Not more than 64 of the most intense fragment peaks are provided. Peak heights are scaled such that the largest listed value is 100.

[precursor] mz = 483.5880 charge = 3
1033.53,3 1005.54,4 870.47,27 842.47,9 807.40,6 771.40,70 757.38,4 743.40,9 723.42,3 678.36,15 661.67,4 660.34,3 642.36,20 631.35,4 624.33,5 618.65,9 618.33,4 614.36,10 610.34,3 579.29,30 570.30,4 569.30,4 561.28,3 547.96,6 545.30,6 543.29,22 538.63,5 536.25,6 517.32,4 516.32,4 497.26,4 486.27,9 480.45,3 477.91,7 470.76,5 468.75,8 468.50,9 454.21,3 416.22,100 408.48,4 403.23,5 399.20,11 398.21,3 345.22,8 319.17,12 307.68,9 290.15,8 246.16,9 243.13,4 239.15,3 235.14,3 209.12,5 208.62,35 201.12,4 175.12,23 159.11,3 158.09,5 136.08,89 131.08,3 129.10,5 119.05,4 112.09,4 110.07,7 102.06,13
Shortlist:
#1 IRTDGVEVYPGSR: 99%
Chemical formula: C62H101N19O21
Theoretical neutral mass: 1447.7419 Da
Precursor error: +0.2 ppm
Matched intensity: 75%
Backbone bonds with an ion: 8 of 12
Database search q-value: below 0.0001
Residues whose order the peaks leave open: I1-D4, G11-S12
Assignments:
E immonium: 102.06
R-NH3 immonium: 112.09
Y immonium: 136.08
y1-NH3: 158.09
y1: 175.12
y4^2: 208.62
y5^2: 290.15
y3: 319.17
y4-H2O: 398.21
y4-NH3: 399.20
y4: 416.22
parent-NH3^3: 477.91
b4: 486.27
b5: 543.29
y5-H2O: 561.28
y5: 579.29
a6: 614.36
b6: 642.36
y6: 678.36
a7: 743.40
b7: 771.40
y7: 807.40
a8: 842.47
b8: 870.47
a9: 1005.54
b9: 1033.53
Probably co-isolated: VRPTDTSGDLLDR [z=3] - y3 403.23, y4 516.32, b5 569.30, b7 757.38

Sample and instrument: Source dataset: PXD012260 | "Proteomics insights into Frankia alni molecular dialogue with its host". Source organism: Frankia alni ACN14a. Sample details: strain: ACN14a. Enzymatic digestion was performed using trypsin. Instrument for these spectra: Q Exactive.